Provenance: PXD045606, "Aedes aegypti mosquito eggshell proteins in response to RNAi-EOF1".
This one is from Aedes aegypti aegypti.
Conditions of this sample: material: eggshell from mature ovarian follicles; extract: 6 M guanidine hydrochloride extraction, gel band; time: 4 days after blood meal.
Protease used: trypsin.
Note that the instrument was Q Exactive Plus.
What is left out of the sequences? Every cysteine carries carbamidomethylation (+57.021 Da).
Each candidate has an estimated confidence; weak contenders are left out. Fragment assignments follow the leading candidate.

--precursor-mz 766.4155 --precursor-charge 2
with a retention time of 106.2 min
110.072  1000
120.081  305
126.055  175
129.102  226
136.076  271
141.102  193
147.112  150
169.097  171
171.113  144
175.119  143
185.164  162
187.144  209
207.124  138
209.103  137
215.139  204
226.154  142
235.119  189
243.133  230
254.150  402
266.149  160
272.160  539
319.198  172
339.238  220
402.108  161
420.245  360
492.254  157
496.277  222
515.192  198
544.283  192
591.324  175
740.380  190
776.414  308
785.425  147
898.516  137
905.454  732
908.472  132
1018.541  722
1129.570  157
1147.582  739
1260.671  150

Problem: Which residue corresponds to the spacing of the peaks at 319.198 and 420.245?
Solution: Subtraction gives 101.047, which matches the residue mass of threonine (T) (101.048).

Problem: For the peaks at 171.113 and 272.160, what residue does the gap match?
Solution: For a gap of 101.047, the match is threonine (T), with residue mass 101.048.

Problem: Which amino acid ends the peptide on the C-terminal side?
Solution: K (lysine).

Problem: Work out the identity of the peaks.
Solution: 147.112 y1, 319.198 y3, 420.245 y4, 776.414 y7, 905.454 y8, 1018.541 y9, 1147.582 y10, 1260.671 y11, 171.113 b2, 272.160 b3, 129.102 y1-H2O, 1129.570 y10-H2O, 254.150 b3-H2O, 496.277 b5-H2O, 187.144 internal TL-CO, 215.139 internal TL, 243.133 internal LE

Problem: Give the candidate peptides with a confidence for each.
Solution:
- LGTLEIEDQITTAK	99%